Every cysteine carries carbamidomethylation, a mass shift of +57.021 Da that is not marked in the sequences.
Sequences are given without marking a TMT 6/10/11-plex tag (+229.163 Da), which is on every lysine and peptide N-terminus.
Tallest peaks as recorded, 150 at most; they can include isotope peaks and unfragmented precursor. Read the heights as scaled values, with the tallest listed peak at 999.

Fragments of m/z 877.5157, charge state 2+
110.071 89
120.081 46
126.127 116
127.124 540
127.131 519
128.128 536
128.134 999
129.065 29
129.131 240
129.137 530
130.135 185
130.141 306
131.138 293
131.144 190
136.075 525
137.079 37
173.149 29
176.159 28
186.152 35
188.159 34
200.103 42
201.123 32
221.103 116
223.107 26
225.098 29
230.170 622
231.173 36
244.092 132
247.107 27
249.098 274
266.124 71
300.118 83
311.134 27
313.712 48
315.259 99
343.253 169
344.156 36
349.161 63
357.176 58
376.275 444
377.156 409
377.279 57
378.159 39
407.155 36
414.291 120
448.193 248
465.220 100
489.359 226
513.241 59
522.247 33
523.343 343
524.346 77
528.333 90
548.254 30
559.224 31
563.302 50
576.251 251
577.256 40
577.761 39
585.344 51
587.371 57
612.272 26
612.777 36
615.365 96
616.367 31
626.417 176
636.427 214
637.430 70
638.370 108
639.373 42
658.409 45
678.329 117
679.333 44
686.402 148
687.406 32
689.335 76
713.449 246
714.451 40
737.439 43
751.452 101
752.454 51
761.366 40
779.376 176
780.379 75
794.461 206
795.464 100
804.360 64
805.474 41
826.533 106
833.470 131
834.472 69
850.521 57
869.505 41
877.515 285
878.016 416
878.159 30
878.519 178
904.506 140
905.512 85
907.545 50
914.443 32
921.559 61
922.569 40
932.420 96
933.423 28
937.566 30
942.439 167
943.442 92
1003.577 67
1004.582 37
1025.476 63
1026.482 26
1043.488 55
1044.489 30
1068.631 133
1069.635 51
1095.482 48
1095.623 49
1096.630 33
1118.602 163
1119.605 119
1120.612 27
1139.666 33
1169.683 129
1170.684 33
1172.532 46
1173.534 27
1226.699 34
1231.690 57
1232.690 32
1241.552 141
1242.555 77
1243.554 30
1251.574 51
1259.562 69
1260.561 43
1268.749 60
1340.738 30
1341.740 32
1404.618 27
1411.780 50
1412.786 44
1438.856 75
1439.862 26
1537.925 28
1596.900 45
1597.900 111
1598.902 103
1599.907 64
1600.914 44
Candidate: LANSAFAVDLFK
Confidence: 99%
Chemical formula: C77[13C]8H134N16[15N]2O21 | Calculated monoisotopic mass: 1753.0180 Da | Backbone bonds with an ion: 11 of 11 | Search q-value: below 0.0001 | From protein: Serpin B5 (Serpinb5, P70124) | Organism: Mus musculus | Precursor neutral mass: 1753.017 Da | Order not shown by the fragments: none
Peak identities: 128.13 is reporter ion; 230.17 is whole tag; 127.12 is reporter ion; 128.13 is reporter ion; 129.14 is reporter ion; 127.13 is reporter ion; 376.28 is y1; 878.02 is prec++ isotope; 523.34 is y2; 130.14 is reporter ion; 131.14 is reporter ion; 877.52 is prec++; 129.13 is reporter ion; 636.43 is y3; 131.14 is reporter ion; 130.14 is reporter ion; 878.52 is prec++ 2nd isotope; 343.25 is b1; 1118.60 is b9; 686.40 is b5; 904.51 is b7; 1068.63 is y7; 833.47 is b6; 414.29 is b2; 1119.61 is b9 isotope; 126.13 is reporter ion; 751.45 is y4; 315.26 is a1; 615.37 is b4; 528.33 is b3; 905.51 is b7 isotope; 524.35 is y2 isotope; 637.43 is y3 isotope; 834.47 is b6 isotope; 1003.58 is b8; 921.56 is y6; 587.37 is a4; 850.52 is y5; 377.28 is y1 isotope; 1231.69 is b10; 1069.64 is y7 isotope; 752.45 is y4 isotope; 1411.78 is y11; 120.08 is imm F; 658.41 is a5; 1412.79 is y11 isotope; 805.47 is a6; 922.57 is y6 isotope; 1004.58 is b8 isotope; 231.17 is whole tag isotope; 344.16 is ANSA internal; 1226.70 is y9; 1139.67 is y8; 1232.69 is b10 isotope; 1341.74 is y10 isotope; 687.41 is b5 isotope; 616.37 is b4 isotope; 1340.74 is y10; 1120.61 is b9 2nd isotope
Probable second peptide in the scan: FADDTYTESYISTIGVDFK (3+, m/z 877.45): 563.30 is b3; 638.37 is y3; 678.33 is b4; 737.44 is y4; 779.38 is b5; 794.46 is y5; 907.55 is y6; 942.44 is b6; 1043.49 is b7; 1095.62 is y8; 1172.53 is b8; 1259.56 is b9

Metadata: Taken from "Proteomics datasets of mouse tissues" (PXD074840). The sample was sourced from Mus musculus. Experimental condition: strain: C57BL/6N; sex: male and female mixed in TMT set. Protease: trypsin. The instrument in this experiment was Orbitrap Exploris 240; ions were fragmented by HCD.